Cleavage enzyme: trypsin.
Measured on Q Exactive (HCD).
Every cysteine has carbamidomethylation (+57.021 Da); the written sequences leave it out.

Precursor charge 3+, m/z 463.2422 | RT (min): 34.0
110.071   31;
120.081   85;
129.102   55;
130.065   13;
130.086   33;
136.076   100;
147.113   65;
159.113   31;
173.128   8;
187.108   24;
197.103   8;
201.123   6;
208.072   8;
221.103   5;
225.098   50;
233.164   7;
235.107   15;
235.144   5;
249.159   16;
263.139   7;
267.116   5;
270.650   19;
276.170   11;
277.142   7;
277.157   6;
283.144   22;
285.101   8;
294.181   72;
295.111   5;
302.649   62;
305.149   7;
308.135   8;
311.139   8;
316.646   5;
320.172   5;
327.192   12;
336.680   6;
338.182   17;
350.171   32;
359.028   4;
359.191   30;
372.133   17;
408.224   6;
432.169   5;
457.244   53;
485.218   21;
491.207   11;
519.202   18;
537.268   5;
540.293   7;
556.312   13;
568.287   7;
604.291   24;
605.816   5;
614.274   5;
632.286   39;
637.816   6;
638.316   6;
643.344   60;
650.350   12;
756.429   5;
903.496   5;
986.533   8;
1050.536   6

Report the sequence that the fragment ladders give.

The precursor at m/z 463.2422, charge 3+, has a neutral mass of 1386.705 Da.

Beginning at water plus a proton (19.018), read the y ions from the C-terminus:
y1 147.113: +128.095 = K
y2 294.181: +147.068 = F
y3 457.244: +163.063 = Y
y4 556.312: +99.068 = V
y5 643.344: +87.032 = S
y6 756.429: +113.085 = L/I
y7 903.496: +147.067 = F
y8 1050.536: +147.040 = M(+15.99)
From the last y ion up to MH+: 337.18 = an unassigned stretch

b-ion series, N-terminus onward, starting at 1.007 (a proton):
b2 201.123: +200.116 = a gap, perhaps L/I + S, or T + V
b3 338.182: +137.059 = H
b4 485.218: +147.036 = M(+15.99)
b5 632.286: +147.068 = F

Reading, N- to C-terminus: <200.116>HM[Oxidation]FLSVYFK (unresolved stretches are given as masses). Leu and Ile weigh the same, so both are written L.

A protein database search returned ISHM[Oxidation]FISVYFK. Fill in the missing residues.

200.116: IS, 200.116 by calculation
The peptide's calculated mass is 1386.701 Da.

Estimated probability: 99%
Interpreted peaks:
- 110.071: imm H
- 120.081: imm F
- 129.102: y1-H2O
- 130.086: y1-NH3
- 136.076: imm Y
- 147.113: y1
- 159.113: int SV-CO
- 173.128: a2
- 187.108: int SV
- 197.103: int SH-CO
- 201.123: b2
- 225.098: int SH
- 235.144: int VY-CO
- 263.139: int VY
- 267.116: int M[Oxidation]F-CO
- 276.170: y2-H2O
- 277.157: y2-NH3
- 283.144: int YF-CO
- 285.101: int HM[Oxidation]
- 294.181: y2
- 295.111: int M[Oxidation]F
- 311.139: int YF
- 316.646: b5(2+)
- 320.172: b3-H2O
- 338.182: b3
- 350.171: int SVY
- 372.133: int SHM[Oxidation]
- 432.169: int HM[Oxidation]F
- 457.244: y3
- 485.218: b4
- 519.202: int SHM[Oxidation]F
- 556.312: y4
- 568.287: b5-CH4SO
- 604.291: a5
- 605.816: y10-CH4SO(2+)
- 614.274: b5-H2O
- 632.286: b5
- 637.816: y10(2+)
- 638.316: y10(2+)+i
- 643.344: y5
- 756.429: y6
- 903.496: y7
- 986.533: y8-CH4SO
- 1050.536: y8